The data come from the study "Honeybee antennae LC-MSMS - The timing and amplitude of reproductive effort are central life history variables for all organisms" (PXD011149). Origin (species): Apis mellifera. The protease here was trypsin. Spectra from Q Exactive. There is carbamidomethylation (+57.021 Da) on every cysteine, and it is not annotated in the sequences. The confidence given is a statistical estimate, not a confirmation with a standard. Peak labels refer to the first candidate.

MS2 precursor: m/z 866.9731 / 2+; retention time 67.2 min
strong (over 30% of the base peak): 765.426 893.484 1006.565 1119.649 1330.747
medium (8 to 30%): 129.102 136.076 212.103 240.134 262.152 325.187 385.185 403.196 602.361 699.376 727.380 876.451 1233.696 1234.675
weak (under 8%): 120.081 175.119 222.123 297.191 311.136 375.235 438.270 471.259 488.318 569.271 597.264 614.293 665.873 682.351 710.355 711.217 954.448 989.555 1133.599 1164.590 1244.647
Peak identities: 175.119 y1 +R, 262.152 y2 +S, 375.235 y3 +I, 488.318 y4 +I, 602.361 y5 +N, 765.426 y6 +Y, 893.484 y7 +Q, 1006.565 y8 +I, 1119.649 y9 +I, 1233.696 y10 +N, 1330.747 y11 +P, 665.873 y11(2+), 240.134 b2 +(-17.03)-QK, 403.196 b3 +Y, 614.293 b5 +PN, 727.380 b6 +I, 876.451 y7-NH3, 222.123 b2-H2O, 385.185 b3-H2O, 597.264 b5-NH3, 710.355 b6-NH3, 212.103 int. PN, 325.187 int. PNI, 438.270 int. PNII, 136.076 Imm-Y
Top hit: (-17.03)-QKYPNIIQYNIISR, probability 99%
Mods: cyclisation to pyroglutamate on the N-terminus; Elemental formula: C80H125N21O22; Monoisotopic mass: 1731.9308 Da; Explained intensity: 88%; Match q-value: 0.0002; Protein: Epoxide hydrolase (406152, A0A7M7R746); Organism: Apis mellifera; Neutral mass: 1731.932 Da; Order taken from the database: Q1-K2